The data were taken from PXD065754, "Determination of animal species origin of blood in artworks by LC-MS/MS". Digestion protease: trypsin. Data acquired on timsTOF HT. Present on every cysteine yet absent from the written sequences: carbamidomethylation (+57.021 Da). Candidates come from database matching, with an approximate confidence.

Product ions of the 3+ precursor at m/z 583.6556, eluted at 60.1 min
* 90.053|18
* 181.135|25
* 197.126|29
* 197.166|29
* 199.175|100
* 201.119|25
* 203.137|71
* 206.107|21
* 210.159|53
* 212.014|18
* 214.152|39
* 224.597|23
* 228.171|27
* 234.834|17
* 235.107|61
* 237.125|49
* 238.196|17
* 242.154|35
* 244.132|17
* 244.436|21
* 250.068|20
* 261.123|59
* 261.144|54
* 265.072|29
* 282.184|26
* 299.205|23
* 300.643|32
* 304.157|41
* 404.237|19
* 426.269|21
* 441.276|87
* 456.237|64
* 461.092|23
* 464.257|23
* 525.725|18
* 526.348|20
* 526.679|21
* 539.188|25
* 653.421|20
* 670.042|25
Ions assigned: -
Best hit: no reliable match